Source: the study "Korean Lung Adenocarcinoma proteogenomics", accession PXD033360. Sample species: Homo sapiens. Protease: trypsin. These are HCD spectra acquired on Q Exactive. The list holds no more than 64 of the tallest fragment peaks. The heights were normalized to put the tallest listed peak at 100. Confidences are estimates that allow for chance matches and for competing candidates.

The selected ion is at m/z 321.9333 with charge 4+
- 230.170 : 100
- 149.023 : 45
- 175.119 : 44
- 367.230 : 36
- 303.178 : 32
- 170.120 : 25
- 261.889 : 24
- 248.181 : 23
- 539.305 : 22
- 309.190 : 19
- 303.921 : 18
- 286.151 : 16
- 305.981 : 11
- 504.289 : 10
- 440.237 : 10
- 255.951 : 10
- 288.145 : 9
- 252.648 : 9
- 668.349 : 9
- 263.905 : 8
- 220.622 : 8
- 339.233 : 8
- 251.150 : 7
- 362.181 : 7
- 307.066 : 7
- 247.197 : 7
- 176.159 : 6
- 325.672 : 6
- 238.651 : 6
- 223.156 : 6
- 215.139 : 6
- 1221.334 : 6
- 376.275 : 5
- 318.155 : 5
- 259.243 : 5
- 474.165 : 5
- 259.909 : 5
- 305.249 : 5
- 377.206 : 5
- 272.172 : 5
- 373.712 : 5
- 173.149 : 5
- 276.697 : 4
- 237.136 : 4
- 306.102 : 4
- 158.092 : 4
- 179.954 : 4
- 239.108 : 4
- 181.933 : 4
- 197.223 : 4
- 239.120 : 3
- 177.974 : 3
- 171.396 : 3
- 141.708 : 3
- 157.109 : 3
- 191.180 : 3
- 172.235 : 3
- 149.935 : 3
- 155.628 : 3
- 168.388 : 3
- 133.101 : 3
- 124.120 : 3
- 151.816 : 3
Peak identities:
230.170  cleaved tag
175.119  y1
367.230  b1
303.178  y2
539.305  y4
309.190  b3++
286.151  y2-NH3
504.289  b2
440.237  y3
252.648  b2++
668.349  y5
220.622  y3++
339.233  a1
325.672  y5-H2O++
373.712  b4++
158.092  y1-NH3
157.109  y1-H2O
Putative peptide: [TMT6plex]-HHLEVHQR - 99%
Modifications: a TMT 6/10/11-plex tag on the N-terminus
Explained intensity: 50%
Bond coverage: 7 of 7